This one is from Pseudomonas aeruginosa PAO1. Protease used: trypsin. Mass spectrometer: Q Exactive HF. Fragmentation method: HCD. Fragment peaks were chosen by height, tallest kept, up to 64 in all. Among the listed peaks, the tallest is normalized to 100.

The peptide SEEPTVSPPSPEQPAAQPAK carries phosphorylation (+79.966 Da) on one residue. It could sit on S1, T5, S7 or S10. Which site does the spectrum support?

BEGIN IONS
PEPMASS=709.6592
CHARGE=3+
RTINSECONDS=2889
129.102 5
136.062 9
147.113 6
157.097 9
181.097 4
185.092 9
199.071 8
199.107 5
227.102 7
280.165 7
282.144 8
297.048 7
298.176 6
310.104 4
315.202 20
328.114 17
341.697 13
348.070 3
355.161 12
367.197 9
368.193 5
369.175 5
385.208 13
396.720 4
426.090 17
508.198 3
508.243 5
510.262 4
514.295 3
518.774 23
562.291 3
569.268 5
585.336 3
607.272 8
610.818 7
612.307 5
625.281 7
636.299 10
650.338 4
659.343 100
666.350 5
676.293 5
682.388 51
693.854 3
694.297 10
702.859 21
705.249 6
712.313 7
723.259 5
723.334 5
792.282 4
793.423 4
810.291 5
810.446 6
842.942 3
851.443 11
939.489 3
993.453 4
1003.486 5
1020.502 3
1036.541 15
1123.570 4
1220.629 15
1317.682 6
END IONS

Modification at S1 explains b2 at 297.048, b3 at 426.090 and y17 2+ at 851.443; modification at T5 does not. b3 at 426.090, y14 2+ at 702.859 and y17 2+ at 851.443 can be matched with the modification on S1, but not with it on S7. S1 fits b3 at 426.090, y13 2+ at 659.343 and y14 2+ at 702.859; the alternative, S10, fails to. The site is S1, and the peptide is written S[+79.9663]EEPTVSPPSPEQPAAQPAK.

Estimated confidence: 99%
Peaks accounted for: 129.102 -> y1-H2O; 147.113 -> y1; 157.097 -> int SP-CO; 181.097 -> int PT-H2O; 185.092 -> int SP; 199.071 -> b2-H3PO4; 199.107 -> int PT; 227.102 -> int EP; 282.144 -> int SPP; 297.048 -> b2; 298.176 -> y3-NH3; 315.202 -> y3; 328.114 -> b3-H3PO4; 341.697 -> y7 2+; 355.161 -> int PEQ; 368.193 -> int QPAA; 369.175 -> int SPPS; 385.208 -> int PTVS; 426.090 -> b3; 508.243 -> int PPSPE; 510.262 -> y10-NH3 2+; 514.295 -> y5; 518.774 -> y10 2+; 562.291 -> y11 2+; 585.336 -> y6; 610.818 -> y12 2+; 625.281 -> b6-H3PO4; 636.299 -> int PPSPEQ; 650.338 -> y13-H2O 2+; 659.343 -> y13 2+; 682.388 -> y7; 693.854 -> y14-H2O 2+; 702.859 -> y14 2+; 705.249 -> b6-H2O; 712.313 -> b7-H3PO4; 723.259 -> b6; 792.282 -> b7-H2O; 793.423 -> y8-NH3; 810.291 -> b7; 810.446 -> y8; 851.443 -> y17 2+; 939.489 -> y9; 993.453 -> b10-H3PO4; 1036.541 -> y10; 1123.570 -> y11; 1220.629 -> y12; 1317.682 -> y13